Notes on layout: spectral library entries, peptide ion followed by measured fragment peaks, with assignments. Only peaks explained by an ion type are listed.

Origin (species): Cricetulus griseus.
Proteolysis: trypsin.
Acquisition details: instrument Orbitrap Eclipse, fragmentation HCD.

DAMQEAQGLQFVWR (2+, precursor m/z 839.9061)
175.119:63 (y1)
187.072:25 (b2)
318.113:22 (b3)
361.199:55 (y2)
446.171:17 (b4)
460.268:28 (y3)
575.215:24 (b5)
607.337:40 (y4)
672.348:15 (y11-18^2)
672.850:16 (y11-18^2+i)
735.394:42 (y5)
848.480:17 (y6)
905.500:100 (y7)
1033.559:78 (y8)
1104.596:89 (y9)
1233.638:68 (y10)
1361.690:21 (y11)
Estimated probability: 0.99